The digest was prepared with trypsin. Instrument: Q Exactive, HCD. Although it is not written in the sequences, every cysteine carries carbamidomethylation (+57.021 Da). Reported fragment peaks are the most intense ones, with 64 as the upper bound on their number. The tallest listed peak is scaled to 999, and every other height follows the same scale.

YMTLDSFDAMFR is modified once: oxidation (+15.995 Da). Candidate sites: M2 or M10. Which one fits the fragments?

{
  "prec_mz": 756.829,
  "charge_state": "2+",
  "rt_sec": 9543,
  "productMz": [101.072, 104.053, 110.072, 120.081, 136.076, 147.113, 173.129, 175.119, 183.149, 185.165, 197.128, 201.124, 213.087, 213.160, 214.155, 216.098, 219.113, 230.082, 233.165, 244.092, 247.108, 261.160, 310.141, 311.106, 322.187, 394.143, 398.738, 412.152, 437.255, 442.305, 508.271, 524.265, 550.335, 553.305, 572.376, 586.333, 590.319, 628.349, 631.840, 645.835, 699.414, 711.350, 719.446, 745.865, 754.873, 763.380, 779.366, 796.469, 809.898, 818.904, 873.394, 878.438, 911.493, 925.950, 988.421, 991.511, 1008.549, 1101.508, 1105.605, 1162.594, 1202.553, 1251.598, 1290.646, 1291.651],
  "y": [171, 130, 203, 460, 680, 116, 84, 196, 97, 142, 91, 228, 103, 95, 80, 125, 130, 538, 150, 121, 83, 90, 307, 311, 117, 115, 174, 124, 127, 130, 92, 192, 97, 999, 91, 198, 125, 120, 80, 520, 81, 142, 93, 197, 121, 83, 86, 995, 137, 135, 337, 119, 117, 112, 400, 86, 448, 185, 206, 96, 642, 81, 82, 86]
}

Checked against y7+ at 873.394, y8+ at 988.421 and y10+ at 1202.553: M2 fits, no fit for M10. The modification sits at M2, so the peptide is YM(+15.99)TLDSFDAMFR.

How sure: 99%
Explained peaks:
imm(Y)	136.076
y10+	1202.553
imm(F)	120.081
y8+	988.421
y7+	873.394
b2+	311.106
y1+	175.119
y4+	524.265
y9+	1101.508
imm(M)	104.053
b3+	412.152
y2+	322.187
b3-H2O+	394.143
b2-CH4SO+	247.108